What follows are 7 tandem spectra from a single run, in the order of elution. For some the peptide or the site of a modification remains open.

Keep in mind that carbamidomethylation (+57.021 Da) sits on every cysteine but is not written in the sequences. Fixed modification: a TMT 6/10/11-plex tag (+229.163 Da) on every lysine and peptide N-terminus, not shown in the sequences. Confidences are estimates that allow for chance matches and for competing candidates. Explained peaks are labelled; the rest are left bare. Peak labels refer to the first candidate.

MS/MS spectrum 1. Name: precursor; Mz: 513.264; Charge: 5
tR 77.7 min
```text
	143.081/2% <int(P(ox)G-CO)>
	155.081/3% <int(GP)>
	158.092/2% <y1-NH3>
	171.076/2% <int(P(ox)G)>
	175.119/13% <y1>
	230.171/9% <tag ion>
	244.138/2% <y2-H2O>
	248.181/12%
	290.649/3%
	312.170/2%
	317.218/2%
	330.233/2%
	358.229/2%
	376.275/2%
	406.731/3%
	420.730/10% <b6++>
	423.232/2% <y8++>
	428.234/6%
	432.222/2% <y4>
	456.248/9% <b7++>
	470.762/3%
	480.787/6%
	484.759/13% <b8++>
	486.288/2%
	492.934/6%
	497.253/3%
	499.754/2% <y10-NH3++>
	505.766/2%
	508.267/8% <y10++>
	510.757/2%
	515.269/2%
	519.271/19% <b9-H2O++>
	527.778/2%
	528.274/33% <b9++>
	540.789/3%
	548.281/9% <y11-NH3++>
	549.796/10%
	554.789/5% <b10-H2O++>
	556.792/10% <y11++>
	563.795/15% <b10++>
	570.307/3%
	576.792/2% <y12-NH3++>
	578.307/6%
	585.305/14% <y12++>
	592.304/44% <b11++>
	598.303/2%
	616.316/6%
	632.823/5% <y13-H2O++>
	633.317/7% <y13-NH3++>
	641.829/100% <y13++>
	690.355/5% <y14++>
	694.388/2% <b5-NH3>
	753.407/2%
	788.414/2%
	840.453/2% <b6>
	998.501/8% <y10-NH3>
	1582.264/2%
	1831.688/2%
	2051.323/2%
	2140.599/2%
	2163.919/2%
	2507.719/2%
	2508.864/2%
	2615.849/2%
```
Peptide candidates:
* RGPNGEAGSAGPP(ox)GPP(ox)GLRGSP(ox)GSR, probability 75%

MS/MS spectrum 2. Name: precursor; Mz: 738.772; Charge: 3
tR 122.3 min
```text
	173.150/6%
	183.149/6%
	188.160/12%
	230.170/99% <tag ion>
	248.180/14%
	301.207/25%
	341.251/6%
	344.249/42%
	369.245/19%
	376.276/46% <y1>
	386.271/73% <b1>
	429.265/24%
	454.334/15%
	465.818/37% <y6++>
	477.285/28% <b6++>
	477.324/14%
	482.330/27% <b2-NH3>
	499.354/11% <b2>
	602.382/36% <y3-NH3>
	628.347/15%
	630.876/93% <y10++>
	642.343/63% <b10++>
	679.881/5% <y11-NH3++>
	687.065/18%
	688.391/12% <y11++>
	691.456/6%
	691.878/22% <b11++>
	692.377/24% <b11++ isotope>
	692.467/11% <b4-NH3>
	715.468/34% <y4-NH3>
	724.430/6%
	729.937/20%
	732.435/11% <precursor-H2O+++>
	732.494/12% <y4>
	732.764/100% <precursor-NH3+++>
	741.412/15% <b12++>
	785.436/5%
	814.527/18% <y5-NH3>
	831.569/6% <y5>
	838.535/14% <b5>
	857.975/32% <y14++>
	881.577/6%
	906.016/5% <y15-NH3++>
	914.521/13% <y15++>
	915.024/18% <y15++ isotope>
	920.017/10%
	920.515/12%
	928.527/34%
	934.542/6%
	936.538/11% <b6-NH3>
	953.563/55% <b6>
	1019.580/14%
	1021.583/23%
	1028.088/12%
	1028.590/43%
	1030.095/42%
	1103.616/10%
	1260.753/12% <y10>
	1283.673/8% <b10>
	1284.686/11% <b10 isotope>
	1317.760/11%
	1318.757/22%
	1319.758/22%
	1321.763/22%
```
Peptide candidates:
* RIPIEDGSGEVVLSRK at M+1, probability 99%
PTMs: only the fixed ones; Explained intensity: 64%; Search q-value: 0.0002; Order taken from the database: P3-E5, G7-E10, L13-R15

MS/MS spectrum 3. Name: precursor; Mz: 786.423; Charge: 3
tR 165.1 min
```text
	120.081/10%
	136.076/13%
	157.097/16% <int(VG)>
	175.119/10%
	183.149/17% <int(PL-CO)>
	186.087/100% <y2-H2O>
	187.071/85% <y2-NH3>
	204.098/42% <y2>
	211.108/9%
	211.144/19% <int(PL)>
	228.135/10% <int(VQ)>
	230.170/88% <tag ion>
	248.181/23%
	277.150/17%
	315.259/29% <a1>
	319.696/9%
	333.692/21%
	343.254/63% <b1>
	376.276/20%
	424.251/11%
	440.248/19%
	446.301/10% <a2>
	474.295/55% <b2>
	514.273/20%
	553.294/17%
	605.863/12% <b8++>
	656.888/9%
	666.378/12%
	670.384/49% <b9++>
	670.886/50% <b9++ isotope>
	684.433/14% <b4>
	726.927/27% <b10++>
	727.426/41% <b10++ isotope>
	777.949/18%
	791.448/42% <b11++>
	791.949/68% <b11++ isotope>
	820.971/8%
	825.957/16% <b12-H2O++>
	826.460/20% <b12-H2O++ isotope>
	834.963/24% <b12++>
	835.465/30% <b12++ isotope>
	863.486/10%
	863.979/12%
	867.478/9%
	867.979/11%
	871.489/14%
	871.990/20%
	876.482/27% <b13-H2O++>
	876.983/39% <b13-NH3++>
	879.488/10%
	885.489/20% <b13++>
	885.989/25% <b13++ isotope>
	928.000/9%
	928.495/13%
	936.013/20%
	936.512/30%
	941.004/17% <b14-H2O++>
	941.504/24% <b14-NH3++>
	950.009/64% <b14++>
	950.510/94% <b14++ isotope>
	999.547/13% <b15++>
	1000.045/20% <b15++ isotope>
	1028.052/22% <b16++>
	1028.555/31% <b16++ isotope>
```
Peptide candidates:
* LMPLLRQEELESTEVGVQG, probability 99%
PTMs: only the fixed ones; Explained intensity: 77%; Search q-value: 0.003; Cleavage: one end was not made by the enzyme; Order taken from the database: P3-L4, L5-E8, Q18-G19

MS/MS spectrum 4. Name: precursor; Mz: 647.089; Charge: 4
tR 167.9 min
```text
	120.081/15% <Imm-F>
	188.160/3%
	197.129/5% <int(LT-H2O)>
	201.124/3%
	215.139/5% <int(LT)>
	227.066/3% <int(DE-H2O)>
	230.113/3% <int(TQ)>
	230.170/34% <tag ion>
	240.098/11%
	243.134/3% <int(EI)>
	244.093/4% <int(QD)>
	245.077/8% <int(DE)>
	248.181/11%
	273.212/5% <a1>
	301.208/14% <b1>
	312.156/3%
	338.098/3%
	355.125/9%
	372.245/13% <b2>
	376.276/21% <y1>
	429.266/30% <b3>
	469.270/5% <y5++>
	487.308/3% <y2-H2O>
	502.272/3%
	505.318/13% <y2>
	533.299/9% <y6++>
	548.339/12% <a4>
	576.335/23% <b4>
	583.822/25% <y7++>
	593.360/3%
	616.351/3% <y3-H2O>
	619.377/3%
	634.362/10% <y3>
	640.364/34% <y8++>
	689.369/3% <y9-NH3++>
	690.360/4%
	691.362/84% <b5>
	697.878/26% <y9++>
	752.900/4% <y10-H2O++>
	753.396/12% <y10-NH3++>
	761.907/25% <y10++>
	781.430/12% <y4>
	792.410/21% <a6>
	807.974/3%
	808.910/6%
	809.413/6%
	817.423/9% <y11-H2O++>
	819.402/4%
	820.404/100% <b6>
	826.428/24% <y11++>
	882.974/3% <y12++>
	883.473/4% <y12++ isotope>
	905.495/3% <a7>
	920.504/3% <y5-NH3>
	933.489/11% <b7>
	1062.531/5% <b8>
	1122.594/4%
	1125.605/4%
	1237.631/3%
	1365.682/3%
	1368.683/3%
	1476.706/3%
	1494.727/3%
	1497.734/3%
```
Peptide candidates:
* AAGFDEIEQDLTQRFEEK at M+1, probability 99%
PTMs: only the fixed ones; Explained intensity: 87%; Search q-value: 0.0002; Order taken from the database: none

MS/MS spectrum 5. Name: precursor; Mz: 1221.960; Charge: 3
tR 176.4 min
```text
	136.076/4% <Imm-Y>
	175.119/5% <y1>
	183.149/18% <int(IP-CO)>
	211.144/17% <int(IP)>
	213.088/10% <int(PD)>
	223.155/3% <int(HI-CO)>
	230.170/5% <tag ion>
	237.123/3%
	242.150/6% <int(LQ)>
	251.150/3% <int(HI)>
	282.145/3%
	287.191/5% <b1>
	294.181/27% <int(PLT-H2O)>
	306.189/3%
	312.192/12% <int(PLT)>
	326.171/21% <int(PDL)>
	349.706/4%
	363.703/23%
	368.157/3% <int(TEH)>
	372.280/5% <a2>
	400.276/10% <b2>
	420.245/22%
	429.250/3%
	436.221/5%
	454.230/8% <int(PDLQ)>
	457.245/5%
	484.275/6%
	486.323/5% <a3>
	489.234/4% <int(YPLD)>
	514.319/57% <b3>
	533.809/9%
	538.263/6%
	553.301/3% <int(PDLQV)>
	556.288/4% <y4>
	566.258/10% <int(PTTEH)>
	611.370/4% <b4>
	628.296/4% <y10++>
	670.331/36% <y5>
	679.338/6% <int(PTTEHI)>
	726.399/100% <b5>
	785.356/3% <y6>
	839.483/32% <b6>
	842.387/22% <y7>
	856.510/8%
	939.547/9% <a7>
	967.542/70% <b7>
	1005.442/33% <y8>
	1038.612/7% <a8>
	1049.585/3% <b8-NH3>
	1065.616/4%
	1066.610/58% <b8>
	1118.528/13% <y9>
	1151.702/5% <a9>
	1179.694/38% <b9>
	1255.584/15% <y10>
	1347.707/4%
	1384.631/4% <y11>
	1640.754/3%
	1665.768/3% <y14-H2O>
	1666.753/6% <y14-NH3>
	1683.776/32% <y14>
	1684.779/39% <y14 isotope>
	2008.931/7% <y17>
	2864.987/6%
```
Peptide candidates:
* GLNPDLQVIPLTYPLDPTTEHIYGDNFFSR at M+2, probability 99%
PTMs: only the fixed ones; Explained intensity: 87%; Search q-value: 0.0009; Order taken from the database: P10-Y13, P14-D16, P17-T19, F27-S29

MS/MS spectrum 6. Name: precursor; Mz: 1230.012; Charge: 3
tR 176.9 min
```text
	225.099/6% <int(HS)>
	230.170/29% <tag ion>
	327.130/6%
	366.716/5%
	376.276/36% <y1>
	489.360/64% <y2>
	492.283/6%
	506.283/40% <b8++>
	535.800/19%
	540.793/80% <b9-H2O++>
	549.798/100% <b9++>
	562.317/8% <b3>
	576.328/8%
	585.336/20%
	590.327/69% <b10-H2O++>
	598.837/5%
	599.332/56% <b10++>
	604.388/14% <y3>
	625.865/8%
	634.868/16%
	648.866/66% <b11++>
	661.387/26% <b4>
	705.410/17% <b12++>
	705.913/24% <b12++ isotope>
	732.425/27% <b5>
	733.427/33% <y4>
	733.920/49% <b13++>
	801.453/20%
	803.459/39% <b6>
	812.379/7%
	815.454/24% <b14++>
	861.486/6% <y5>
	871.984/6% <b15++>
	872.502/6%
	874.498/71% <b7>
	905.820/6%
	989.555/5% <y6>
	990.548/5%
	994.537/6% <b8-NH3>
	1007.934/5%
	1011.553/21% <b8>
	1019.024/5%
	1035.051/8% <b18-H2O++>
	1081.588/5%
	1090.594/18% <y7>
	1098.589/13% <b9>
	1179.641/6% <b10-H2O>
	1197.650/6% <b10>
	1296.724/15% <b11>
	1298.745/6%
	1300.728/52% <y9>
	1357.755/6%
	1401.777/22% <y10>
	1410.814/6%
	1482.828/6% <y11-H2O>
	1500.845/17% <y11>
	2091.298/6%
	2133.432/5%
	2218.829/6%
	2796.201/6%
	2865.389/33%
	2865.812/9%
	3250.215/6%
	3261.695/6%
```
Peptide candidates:
* FNAVAAAHSVVLGYLQDTVVTPLTQQEDIK at M+2, probability 98%
PTMs: only the fixed ones; Explained intensity: 81%; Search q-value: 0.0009; Order taken from the database: F1-A3, Q16-V19, P22-L23

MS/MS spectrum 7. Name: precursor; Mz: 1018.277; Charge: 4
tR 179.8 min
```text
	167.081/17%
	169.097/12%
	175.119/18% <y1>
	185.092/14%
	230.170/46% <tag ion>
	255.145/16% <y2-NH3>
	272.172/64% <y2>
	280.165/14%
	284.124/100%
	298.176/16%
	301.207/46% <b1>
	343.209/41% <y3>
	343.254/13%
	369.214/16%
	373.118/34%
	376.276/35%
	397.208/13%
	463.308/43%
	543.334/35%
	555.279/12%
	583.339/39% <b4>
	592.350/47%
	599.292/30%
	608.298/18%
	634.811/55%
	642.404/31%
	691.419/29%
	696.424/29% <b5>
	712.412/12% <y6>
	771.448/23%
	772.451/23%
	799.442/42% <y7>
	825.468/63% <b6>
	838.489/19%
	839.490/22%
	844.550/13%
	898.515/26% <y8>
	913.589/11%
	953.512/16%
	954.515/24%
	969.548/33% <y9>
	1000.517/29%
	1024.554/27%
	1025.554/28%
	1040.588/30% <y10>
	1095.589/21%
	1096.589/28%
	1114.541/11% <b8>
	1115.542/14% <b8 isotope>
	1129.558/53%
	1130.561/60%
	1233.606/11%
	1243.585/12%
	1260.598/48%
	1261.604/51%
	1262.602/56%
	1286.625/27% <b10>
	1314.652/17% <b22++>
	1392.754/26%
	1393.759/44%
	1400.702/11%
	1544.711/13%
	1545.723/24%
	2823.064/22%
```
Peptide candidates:
* APGQLECETAIAALNSCLRDLDQASLAAVSQQLAPR at M+3, probability 85%
PTMs: only the fixed ones; Explained intensity: 31%; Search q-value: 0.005; Order taken from the database: P2-Q4, C7-E8, T9-A10, I11-D22, Q23-L26, Q31-L33

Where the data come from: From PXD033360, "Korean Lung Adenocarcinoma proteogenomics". Sample from Homo sapiens. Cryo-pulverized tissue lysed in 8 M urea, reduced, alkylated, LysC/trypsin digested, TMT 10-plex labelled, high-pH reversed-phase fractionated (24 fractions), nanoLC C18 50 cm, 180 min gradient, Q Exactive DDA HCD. Recorded for this sample: material: lung tissue; clinical group: never-smoker lung adenocarcinoma without EGFR or ALK alteration; extract: tryptic peptides, high-pH reversed-phase fraction, global proteome; fraction: 23. Digestion of the proteins employed trypsin. Fragmentation was carried out by HCD, with Q Exactive as the instrument.